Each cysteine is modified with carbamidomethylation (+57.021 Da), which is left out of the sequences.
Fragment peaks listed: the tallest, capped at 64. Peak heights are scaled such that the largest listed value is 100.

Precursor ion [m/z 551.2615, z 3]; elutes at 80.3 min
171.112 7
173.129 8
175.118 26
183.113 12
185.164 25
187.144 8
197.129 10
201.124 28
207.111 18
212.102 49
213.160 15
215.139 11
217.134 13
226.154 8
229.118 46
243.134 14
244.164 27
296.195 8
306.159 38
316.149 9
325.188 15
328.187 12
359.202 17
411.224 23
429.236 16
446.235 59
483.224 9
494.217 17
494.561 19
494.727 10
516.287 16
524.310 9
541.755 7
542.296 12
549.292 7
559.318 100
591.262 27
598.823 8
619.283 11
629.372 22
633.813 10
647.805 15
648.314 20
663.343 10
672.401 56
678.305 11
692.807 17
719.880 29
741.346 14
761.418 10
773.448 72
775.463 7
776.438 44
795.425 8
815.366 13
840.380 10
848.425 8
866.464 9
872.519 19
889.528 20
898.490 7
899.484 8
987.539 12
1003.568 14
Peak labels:
* 175.118 = y1
* 306.159 = y2
* 678.305 = y5
* 815.366 = y6
* 619.283 = y10^2
* 692.807 = y11^2
* 741.346 = y12^2
* 494.561 = y12^3
* 171.112 = b2
Top hit: GLPFDGHIHAWDMR
Assignment confidence: 90%
Chemical formula: C75H106N22O19S | Theoretical neutral mass: 1650.7725 Da | Precursor mass error: -6.0 ppm | Measured neutral mass: 1650.763 Da | Stretches of unproven order: G1-L2, D5-I8, A10-D12
Probably mixed in: LDVTILSPSR, 2+, precursor 550.82. Ions: b2 229.118, b3 328.187, y3 359.202, b4 429.236, y4 446.235, y5 559.318, y6 672.401, y7 773.448, y8 872.519

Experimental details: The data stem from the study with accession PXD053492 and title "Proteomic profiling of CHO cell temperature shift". Species: Cricetulus griseus. Sample details: strain: CHO-K1 (monoclonal antibody producing); material: cells; medium: SFM-II; treatment: temperature shift to 31 °C. Enzyme: trypsin. The fragmentation method was HCD, and the measurements were made on Orbitrap Eclipse.